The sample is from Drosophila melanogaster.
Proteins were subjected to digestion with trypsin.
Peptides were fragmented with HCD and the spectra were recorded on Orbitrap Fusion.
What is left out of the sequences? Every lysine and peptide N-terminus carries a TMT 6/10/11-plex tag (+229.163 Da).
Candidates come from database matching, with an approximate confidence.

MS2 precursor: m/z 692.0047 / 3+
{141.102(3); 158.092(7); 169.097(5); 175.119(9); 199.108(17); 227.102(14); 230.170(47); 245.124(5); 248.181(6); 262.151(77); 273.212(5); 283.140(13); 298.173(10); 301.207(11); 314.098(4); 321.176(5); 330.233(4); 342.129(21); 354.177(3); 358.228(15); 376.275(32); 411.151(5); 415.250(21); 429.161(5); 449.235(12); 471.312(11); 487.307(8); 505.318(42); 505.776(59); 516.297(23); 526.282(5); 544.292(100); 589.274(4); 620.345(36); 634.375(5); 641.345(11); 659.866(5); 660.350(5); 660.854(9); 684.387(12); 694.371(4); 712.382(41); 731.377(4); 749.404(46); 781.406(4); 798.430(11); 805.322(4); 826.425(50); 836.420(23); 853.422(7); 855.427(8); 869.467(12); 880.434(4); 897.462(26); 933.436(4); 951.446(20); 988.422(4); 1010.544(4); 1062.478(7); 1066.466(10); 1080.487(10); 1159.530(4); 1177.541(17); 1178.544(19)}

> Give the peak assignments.
376.275 y1 +K; 505.318 y2 +E; 620.345 y3 +D; 836.420 y5 +SE; 951.446 y6 +D; 1080.487 y7 +E; 1177.541 y8 +P; 589.274 y8++; 301.207 b1 +A; 415.250 b2 +N; 544.292 b3 +E; 641.345 b4 +P; 712.382 b5 +A; 826.425 b6 +N; 897.462 b7 +A; 487.307 y2-H2O; 731.377 y4-H2O; 933.436 y6-H2O; 1062.478 y7-H2O; 1159.530 y8-H2O; 526.282 b3-H2O; 694.371 b5-H2O; 880.434 b7-NH3; 273.212 a1; 516.297 a3; 684.387 a5; 798.430 a6; 869.467 a7; 141.102 int(PA-CO); 169.097 int(PA); 199.108 int(EP-CO); 227.102 int(EP); 283.140 int(PAN); 342.129 int(PED); 354.177 int(PANA); 429.161 int(PEDS); 230.170 cleaved tag; 1178.544 y8 M+1

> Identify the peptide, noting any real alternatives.
ANEPANAPEDSEDEK
Confidence: 0.99